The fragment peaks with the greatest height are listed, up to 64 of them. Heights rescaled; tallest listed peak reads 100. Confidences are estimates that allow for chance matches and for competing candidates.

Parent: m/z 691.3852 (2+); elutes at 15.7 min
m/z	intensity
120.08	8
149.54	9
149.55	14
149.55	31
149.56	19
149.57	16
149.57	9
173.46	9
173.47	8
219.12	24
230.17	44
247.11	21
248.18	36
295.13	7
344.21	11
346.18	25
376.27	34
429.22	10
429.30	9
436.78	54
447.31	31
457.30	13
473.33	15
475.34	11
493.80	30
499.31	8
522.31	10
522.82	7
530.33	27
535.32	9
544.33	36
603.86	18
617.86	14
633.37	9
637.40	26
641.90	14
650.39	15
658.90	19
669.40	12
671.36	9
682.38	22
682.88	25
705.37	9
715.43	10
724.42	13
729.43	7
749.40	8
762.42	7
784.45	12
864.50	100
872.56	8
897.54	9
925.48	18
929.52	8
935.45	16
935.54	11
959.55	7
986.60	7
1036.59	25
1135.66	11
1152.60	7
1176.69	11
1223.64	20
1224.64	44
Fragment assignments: intact tag at 230.17; y3-H2O at 544.33; y1 at 376.27; y2 at 447.31; prec-NH3++ at 682.88; prec-H2O++ at 682.38; y6 at 925.48; b2 at 457.30; b1 at 344.21; y4 at 633.37; a2 at 429.30; b4 at 749.40; y5 at 762.42
Candidate: (tmt)-NIYEAN(deam)AK(tmt) (leaning)

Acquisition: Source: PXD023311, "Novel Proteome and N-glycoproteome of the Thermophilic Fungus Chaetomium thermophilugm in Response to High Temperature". Sample origin: Thermochaetoides thermophila. Sample details: strain: CGMCC 3.17990; material: mycelium; medium: CCM medium; time: 3 days growth; temperature: 30, 50 and 55 °C mixed in one TMT set; fraction: 11. The digest was prepared with trypsin. Peptides were fragmented with HCD and the spectra were recorded on Q Exactive Plus.